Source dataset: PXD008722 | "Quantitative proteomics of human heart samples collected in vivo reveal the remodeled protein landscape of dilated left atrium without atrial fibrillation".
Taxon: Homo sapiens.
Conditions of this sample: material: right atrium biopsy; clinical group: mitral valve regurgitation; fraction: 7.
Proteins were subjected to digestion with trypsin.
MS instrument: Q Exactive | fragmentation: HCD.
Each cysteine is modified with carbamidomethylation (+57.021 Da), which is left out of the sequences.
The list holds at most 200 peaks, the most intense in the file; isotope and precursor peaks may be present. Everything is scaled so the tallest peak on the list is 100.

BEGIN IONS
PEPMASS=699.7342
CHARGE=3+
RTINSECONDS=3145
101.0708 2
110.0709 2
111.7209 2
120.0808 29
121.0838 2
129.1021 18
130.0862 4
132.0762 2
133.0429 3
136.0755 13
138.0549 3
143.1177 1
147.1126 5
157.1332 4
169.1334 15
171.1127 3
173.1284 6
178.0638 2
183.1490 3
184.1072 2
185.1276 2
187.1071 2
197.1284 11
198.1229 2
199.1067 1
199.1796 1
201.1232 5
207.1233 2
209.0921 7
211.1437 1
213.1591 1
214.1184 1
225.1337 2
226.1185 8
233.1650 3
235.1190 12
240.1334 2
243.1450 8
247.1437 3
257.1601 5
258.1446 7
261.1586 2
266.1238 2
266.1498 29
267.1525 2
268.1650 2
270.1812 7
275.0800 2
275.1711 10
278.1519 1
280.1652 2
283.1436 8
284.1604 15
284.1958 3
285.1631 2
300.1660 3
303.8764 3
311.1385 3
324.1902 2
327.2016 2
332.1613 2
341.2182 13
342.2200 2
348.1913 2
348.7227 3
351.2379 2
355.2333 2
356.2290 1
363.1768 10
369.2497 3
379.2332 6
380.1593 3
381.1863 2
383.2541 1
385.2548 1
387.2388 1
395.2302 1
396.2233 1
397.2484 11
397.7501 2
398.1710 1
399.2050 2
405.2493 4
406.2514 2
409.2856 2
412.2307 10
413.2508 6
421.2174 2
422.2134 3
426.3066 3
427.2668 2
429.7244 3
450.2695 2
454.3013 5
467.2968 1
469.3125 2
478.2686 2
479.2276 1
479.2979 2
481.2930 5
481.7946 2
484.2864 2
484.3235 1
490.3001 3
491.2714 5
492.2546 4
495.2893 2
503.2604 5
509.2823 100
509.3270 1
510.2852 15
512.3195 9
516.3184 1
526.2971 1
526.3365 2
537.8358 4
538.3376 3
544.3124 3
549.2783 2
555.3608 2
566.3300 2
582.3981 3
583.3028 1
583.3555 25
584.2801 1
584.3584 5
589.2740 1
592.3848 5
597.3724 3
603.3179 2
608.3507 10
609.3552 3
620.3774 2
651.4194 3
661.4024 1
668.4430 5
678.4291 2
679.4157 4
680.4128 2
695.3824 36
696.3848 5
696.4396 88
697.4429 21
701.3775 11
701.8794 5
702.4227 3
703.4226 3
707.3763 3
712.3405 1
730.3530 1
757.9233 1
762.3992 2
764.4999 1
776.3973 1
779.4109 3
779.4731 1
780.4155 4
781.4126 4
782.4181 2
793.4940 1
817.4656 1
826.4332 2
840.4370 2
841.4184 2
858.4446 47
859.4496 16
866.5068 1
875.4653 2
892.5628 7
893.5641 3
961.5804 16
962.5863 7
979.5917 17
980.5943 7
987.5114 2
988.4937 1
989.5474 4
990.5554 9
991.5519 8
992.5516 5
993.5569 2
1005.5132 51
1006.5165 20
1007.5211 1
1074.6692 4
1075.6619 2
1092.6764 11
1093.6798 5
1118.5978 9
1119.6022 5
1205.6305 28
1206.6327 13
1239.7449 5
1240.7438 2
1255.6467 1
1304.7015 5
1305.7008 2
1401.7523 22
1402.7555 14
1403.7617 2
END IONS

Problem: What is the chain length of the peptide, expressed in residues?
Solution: The peptide has 19 residues.

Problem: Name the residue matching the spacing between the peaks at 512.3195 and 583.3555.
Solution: A difference of 71.0360 is observed; it matches alanine (A), residue mass 71.0371.

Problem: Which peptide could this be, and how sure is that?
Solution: NKGLVAIPVSIFYSVPHQK
ID confidence: high, 98%

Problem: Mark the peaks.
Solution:
m/z 147.1126: y1+
m/z 275.1711: y2+
m/z 412.2307: y3+
m/z 509.2823: y4+
m/z 608.3507: y5+
m/z 695.3824: y6+
m/z 348.1913: y6++
m/z 858.4446: y7+
m/z 429.7244: y7++
m/z 1005.5132: y8+
m/z 503.2604: y8++
m/z 1118.5978: y9+
m/z 1205.6305: y10+
m/z 603.3179: y10++
m/z 1304.7015: y11+
m/z 1401.7523: y12+
m/z 701.3775: y12++
m/z 757.9233: y13++
m/z 243.1450: b2+
m/z 300.1660: b3+
m/z 413.2508: b4+
m/z 512.3195: b5+
m/z 583.3555: b6+
m/z 696.4396: b7+
m/z 348.7227: b7++
m/z 793.4940: b8+
m/z 397.2484: b8++
m/z 892.5628: b9+
m/z 979.5917: b10+
m/z 490.3001: b10++
m/z 1092.6764: b11+
m/z 1239.7449: b12+
m/z 620.3774: b12++
m/z 129.1021: y1-H2O+
m/z 130.0862: y1-NH3+
m/z 257.1601: y2-H2O+
m/z 258.1446: y2-NH3+
m/z 491.2714: y4-H2O+
m/z 492.2546: y4-NH3+
m/z 840.4370: y7-H2O+
m/z 841.4184: y7-NH3+
m/z 421.2174: y7-NH3++
m/z 987.5114: y8-H2O+
m/z 988.4937: y8-NH3+
m/z 225.1337: b2-H2O+
m/z 226.1185: b2-NH3+
m/z 396.2233: b4-NH3+
m/z 198.1229: b4-H2O++
m/z 495.2893: b5-NH3+
m/z 566.3300: b6-NH3+
m/z 678.4291: b7-H2O+
m/z 679.4157: b7-NH3+
m/z 961.5804: b10-H2O+
m/z 481.2930: b10-H2O++
m/z 1074.6692: b11-H2O+
m/z 537.8358: b11-H2O++
m/z 385.2548: a4+
m/z 484.3235: a5+
m/z 555.3608: a6+
m/z 668.4430: a7+
m/z 143.1177: GL-CO internal
m/z 157.1332: AI-CO internal
m/z 169.1334: PV-CO internal
m/z 171.1127: GL internal
m/z 173.1284: SI-CO internal
m/z 183.1490: IP-CO internal
m/z 185.1276: AI internal
m/z 187.1071: VS internal
m/z 197.1284: PV internal
m/z 201.1232: SI internal
m/z 207.1233: PH-CO internal
m/z 211.1437: IP internal
m/z 213.1591: LV internal
m/z 233.1650: IF-CO internal
m/z 235.1190: PH internal
m/z 261.1586: IF internal
m/z 266.1238: HQ internal
m/z 266.1498: PVS-H2O internal
m/z 270.1812: GLV internal
m/z 283.1436: FY-CO internal
m/z 284.1604: PVS internal
m/z 284.1958: LVA internal
m/z 311.1385: FY internal
m/z 341.2182: GLVA internal
m/z 363.1768: PHQ internal
m/z 380.1593: FYS-H2O internal
m/z 398.1710: FYS internal
m/z 544.3124: PVSIF internal
m/z 707.3763: PVSIFY internal
m/z 101.0708: imm(Q)
m/z 110.0709: imm(H)
m/z 120.0808: imm(F)
m/z 136.0755: imm(Y)
m/z 121.0838: imm(F) iso1
m/z 267.1525: PVS-H2O internal iso1
m/z 285.1631: PVS internal iso1
m/z 342.2200: GLVA internal iso1
m/z 397.7501: b8++ iso1
m/z 481.7946: b10-H2O++ iso1
m/z 510.2852: y4+ iso1
m/z 538.3376: b11-H2O++ iso1
m/z 584.3584: b6+ iso1
m/z 609.3552: y5+ iso1
m/z 680.4128: b7-NH3+ iso1
m/z 696.3848: y6+ iso1
m/z 697.4429: b7+ iso1
m/z 701.8794: y12++ iso1
m/z 859.4496: y7+ iso1
m/z 893.5641: b9+ iso1
m/z 962.5863: b10-H2O+ iso1
m/z 980.5943: b10+ iso1
m/z 1006.5165: y8+ iso1
m/z 1007.5211: y8+ iso2
m/z 1093.6798: b11+ iso1
m/z 1119.6022: y9+ iso1
m/z 1206.6327: y10+ iso1
m/z 1240.7438: b12+ iso1
m/z 1305.7008: y11+ iso1
m/z 1402.7555: y12+ iso1
m/z 1403.7617: y12+ iso2
Probably co-isolated: KIYPTVNCQPLGMISLMK, 3+, precursor 698.37. Ions: y2+ 278.1519, b3+ 405.2493, y4+ 478.2686, b6+ 702.4227, y7+ 779.4109, y9+ 989.5474